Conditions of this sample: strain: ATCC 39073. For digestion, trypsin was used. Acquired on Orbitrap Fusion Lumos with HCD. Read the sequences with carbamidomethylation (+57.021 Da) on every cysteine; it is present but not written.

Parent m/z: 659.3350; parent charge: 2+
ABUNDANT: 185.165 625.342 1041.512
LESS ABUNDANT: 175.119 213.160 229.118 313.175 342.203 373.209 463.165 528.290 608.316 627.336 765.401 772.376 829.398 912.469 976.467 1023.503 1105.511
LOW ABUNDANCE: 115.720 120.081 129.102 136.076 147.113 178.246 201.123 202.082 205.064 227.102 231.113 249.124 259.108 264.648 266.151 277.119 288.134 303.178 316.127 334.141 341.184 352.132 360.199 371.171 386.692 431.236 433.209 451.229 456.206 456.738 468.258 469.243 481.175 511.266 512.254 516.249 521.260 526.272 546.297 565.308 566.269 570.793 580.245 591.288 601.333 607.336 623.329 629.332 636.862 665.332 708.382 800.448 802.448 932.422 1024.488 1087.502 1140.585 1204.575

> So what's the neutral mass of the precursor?
1316.655 Da, found by subtracting 1.00728 from the m/z and multiplying the difference by 2.

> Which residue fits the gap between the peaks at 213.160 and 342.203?
The gap equals 129.043 and corresponds to glutamate (E), which has a residue mass of 129.043.

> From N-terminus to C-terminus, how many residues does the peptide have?
12 amino acid residues.

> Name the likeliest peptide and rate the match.
IVEFGM[+15.9949]PPAGQR
Certainty: 0.99

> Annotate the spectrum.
{"175.119": "y1 +R", "303.178": "y2 +Q", "360.199": "y3 +G", "431.236": "y4 +A", "528.290": "y5 +P", "625.342": "y6 +P", "313.175": "y6++", "772.376": "y7 +M[+15.9949]", "386.692": "y7++", "829.398": "y8 +G", "976.467": "y9 +F", "1105.511": "y10 +E", "1204.575": "y11 +V", "213.160": "b2 +IV", "342.203": "b3 +E", "546.297": "b5 +FG", "511.266": "y5-NH3", "608.316": "y6-NH3", "708.382": "y7-CH4SO", "765.401": "y8-CH4SO", "912.469": "y9-CH4SO", "1041.512": "y10-CH4SO", "1087.502": "y10-H2O", "1140.585": "y11-CH4SO", "629.332": "b6-CH4SO", "185.165": "a2", "627.336": "precursor-CH4SO++", "201.123": "int(VE-CO)", "205.064": "int(GM[+15.9949])", "229.118": "int(VE)", "249.124": "int(EF-CO)", "259.108": "int(EF-H2O)", "266.151": "int(PPA)", "277.119": "int(EF)", "316.127": "int(EFG-H2O)", "334.141": "int(EFG)", "352.132": "int(FGM[+15.9949])", "433.209": "int(VEFG)", "451.229": "int(PPAGQ)", "481.175": "int(EFGM[+15.9949])", "120.081": "F immonium"}

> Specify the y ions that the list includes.
y1, y2, y3, y4, y5, y6, y7, y8, y9, y10 and y11.

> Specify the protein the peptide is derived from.
Nitroreductase (Moth_1834, Q2RHF5), residues 65 to 76; the same sequence is also encoded elsewhere (other genes: 1).